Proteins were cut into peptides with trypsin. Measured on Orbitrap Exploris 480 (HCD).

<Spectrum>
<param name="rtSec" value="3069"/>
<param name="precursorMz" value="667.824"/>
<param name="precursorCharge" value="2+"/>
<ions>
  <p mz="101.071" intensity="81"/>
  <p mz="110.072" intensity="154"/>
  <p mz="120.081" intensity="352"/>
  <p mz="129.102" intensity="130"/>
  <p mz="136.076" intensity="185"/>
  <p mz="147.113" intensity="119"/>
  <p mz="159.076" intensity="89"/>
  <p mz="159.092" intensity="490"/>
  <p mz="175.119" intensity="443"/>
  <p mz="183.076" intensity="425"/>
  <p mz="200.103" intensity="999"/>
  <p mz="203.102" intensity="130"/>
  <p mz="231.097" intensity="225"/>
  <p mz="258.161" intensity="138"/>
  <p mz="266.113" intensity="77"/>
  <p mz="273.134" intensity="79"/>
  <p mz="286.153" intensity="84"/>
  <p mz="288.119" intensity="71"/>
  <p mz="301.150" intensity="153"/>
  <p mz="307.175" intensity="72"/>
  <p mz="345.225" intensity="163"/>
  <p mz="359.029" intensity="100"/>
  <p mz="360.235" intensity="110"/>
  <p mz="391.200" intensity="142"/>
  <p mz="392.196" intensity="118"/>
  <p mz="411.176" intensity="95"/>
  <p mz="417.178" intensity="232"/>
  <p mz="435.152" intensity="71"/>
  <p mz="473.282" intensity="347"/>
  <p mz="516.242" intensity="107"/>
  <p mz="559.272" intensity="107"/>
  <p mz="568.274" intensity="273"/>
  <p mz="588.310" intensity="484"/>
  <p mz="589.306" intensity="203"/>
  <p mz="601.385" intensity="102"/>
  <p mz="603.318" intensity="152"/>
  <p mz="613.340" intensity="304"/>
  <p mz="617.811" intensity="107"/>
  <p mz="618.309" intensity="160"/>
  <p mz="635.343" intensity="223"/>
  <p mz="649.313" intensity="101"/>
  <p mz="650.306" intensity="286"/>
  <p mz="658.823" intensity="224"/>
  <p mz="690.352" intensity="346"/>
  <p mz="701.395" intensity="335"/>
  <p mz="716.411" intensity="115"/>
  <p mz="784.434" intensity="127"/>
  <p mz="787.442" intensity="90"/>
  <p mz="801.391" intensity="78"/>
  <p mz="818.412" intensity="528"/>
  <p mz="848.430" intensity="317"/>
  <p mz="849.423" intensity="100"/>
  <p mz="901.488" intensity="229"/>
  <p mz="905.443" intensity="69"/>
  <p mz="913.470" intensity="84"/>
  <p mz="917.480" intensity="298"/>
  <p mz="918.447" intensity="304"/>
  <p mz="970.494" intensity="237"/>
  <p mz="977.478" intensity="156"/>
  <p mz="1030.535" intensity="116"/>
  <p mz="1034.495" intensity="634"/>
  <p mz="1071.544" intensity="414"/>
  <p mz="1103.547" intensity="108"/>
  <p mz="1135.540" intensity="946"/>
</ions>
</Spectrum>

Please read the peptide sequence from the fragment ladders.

Neutral precursor mass: 1333.633 Da, from m/z 667.824 at charge 2+.

y series (read from the C-terminus; start 19.018, water plus a proton):
y1 175.119: +156.101 = R
y3 345.225: +170.106 = perhaps A + V, or G + L/I (order unknown)
y4 473.282: +128.057 = Q
y5 588.310: +115.028 = D
y6 701.395: +113.085 = L/I
y7 848.430: +147.035 = M(+15.99)
y8 977.478: +129.048 = E
y9 1034.495: +57.017 = G
y10 1135.540: +101.045 = T
Remaining mass between the last y ion and MH+: 199.10 = perhaps A + Q (order unknown)

With a proton (1.007) as the starting point, the b ladder from the N-terminus reads:
b2 200.103: +199.096 = perhaps A + Q (order unknown)
b3 301.150: +101.047 = T

Partial sequence: [199.096 Da]TGEM(ox)LDQ[170.106 Da]R. L stands for leucine or isoleucine, which have the same mass.

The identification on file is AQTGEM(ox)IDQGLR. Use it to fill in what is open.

199.096: AQ, 199.096 by calculation
170.106: GL, 170.106 by calculation
The peptide's calculated mass is 1333.630 Da.

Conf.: 99%
Peak assignments: y1 (175.119), y3 (345.225), y4 (473.282), y5 (588.310), y6 (701.395), y7 (848.430), y8 (977.478), y9 (1034.495), y10 (1135.540), y10²⁺ (568.274), b2 (200.103), b3 (301.150), y7-CH4SO (784.434), y8-CH4SO (913.470), y9-CH4SO (970.494), y10-CH4SO (1071.544), y10-H2O²⁺ (559.272), b2-NH3 (183.076), parent-H2O²⁺ (658.823), internal TG (159.076), internal TGE (288.119), internal TGEM(ox) (435.152), immonium Q (101.071)